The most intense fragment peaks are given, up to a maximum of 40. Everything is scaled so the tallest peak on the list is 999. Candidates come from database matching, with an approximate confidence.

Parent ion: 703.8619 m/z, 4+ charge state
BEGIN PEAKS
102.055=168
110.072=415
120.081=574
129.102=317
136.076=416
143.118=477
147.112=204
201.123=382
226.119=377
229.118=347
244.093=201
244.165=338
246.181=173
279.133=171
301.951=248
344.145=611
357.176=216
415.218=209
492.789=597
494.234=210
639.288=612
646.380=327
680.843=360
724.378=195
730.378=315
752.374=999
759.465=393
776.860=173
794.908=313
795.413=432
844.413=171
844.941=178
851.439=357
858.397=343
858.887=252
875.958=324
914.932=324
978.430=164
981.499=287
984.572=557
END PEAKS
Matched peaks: 102.055: immonium E, 110.072: immonium H, 120.081: immonium F, 129.102: y1-H2O, 136.076: immonium Y, 147.112: y1, 201.123: int LS, 226.119: int PQ, 246.181: y2, 492.789: y9 2+, 639.288: b5, 646.380: y6, 724.378: a6, 752.374: b6, 759.465: y7, 776.860: b14 2+, 844.941: y15 2+, 851.439: b7, 858.397: b15 2+, 914.932: b16 2+, 981.499: y18 2+, 984.572: y9
Top candidate: GRDFYIVGESYAGHYIPQLSEAIVK (confidence 90%)
Intensity explained: 61%
Cleavages seen: 11 of 24
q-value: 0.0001
Residues the ladder does not order: G1-Y5, G8-S10, Y11-H14, P17-Q18, S20-I23

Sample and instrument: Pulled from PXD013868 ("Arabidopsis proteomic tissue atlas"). Taxon: Arabidopsis thaliana. Experimental condition: strain: Columbia-0; genotype: wild type. The proteins had been digested by trypsin. The spectra come from Q Exactive HF, and fragmentation was by HCD.